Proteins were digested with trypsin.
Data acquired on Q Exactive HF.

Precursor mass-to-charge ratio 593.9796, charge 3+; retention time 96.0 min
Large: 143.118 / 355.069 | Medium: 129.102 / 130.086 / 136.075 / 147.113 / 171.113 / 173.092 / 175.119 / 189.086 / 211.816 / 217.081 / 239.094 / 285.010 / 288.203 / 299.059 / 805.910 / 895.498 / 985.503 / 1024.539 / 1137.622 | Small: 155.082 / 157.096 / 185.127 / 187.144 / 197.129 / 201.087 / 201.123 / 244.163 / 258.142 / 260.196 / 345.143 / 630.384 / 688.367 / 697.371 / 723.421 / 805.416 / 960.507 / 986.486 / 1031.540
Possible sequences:
1. GISEQQIEHQLEQIK (prob. 99%)
Molecular formula: C76H126N22O27
Theoretical neutral mass: 1778.9163 Da
Error: +0.4 ppm
Share of listed intensity explained: 56%
Backbone bonds with an ion: 9 of 14
Marked peaks: 147.113 y1+, 260.196 y2+, 630.384 y5+, 895.498 y7+, 1024.539 y8+, 1137.622 y9+, 697.371 y11++, 805.416 y13++, 171.113 b2+, 258.142 b3+, 129.102 y1-H2O+, 130.086 y1-NH3+, 688.367 y11-H2O++, 143.118 a2+, 189.086 internal-SE-CO, 201.123 internal-IS, 217.081 internal-SE, 345.143 internal-SEQ, 805.910 y13++ 13C